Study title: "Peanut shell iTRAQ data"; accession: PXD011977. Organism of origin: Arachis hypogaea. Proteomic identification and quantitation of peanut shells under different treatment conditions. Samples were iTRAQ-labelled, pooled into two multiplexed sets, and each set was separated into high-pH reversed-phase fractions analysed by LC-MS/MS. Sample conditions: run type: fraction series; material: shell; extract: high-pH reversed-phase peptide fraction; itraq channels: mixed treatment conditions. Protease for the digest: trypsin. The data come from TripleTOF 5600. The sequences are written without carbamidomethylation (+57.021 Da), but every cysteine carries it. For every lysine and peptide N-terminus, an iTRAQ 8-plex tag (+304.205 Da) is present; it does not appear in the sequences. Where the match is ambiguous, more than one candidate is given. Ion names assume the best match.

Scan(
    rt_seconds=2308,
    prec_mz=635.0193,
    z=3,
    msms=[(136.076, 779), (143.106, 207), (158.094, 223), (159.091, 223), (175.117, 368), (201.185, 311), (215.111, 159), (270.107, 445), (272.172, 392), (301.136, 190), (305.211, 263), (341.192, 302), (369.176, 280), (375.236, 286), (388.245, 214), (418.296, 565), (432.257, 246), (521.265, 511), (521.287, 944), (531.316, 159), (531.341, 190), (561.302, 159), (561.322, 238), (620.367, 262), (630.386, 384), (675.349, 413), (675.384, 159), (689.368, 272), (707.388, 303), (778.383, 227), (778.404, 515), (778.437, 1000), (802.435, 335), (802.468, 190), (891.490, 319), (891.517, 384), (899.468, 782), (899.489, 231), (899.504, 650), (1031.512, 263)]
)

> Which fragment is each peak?
m/z 175.117: y1
m/z 432.257: y4
m/z 531.316: y5
m/z 630.386: y6
m/z 802.435: y8
m/z 899.489: y9
m/z 418.296: b1
m/z 778.437: b5
m/z 891.517: b6
m/z 158.094: y1-17
m/z 215.111: y2-17
m/z 270.107: PGD internal
m/z 369.176: PGDV internal
m/z 305.211: tag ion

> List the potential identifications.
{"LSGTDLLPGDVVSIGR": "high, 99%"}